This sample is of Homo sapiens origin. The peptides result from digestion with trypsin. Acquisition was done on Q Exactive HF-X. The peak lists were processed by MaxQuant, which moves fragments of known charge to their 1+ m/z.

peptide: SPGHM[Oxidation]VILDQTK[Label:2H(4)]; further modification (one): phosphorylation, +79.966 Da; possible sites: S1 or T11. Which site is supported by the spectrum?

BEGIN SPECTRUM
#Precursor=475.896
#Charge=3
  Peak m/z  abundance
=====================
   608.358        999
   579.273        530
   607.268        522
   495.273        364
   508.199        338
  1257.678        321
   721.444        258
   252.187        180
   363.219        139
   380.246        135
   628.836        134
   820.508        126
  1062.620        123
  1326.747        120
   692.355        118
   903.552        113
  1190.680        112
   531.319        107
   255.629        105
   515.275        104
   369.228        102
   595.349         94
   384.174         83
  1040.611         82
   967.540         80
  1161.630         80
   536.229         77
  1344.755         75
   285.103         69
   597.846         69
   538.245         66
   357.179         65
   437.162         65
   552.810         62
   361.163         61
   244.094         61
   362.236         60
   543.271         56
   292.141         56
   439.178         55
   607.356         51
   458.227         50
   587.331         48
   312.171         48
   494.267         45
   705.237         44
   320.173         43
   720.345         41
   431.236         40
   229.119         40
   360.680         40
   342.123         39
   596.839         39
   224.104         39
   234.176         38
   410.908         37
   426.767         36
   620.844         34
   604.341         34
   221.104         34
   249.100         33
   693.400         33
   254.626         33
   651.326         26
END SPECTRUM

S1 is the modified position, so the peptide reads S[Phospho]PGHM[Oxidation]VILDQTK[Label:2H(4)]. The observation of y4 at 495.273, y5 at 608.358 and y6 at 721.444 is consistent with S1 and inconsistent with T11.

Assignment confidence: 99%
Identified fragments: {"b3-H3PO4": 224.10, "int(LD)": 229.12, "y2-H2O": 234.18, "int(DQ)": 244.09, "y2": 252.19, "int(HM[Oxidation])": 285.10, "int(PGH)": 292.14, "int(GHM[Oxidation])": 342.12, "int(LDQ)": 357.18, "b7-H3PO4++": 360.68, "b4-H3PO4": 361.16, "y3-H2O": 362.24, "y3-NH3": 363.22, "y3": 380.25, "int(HM[Oxidation]V)": 384.17, "int(PGHM[Oxidation])": 439.18, "int(LDQT)": 458.23, "y4": 495.27, "b5-H3PO4": 508.20, "int(PGHM[Oxidation]V)": 538.25, "y9++": 552.81, "b6-H3PO4": 607.27, "y5": 608.36, "y11-H2O++": 620.84, "int(PGHM[Oxidation]VI)": 651.33, "b6": 705.24, "b7-H3PO4": 720.35, "y6": 721.44, "y7": 820.51, "y8-CH4SO": 903.55, "y8": 967.54, "y9-CH4SO": 1040.61, "y10": 1161.63}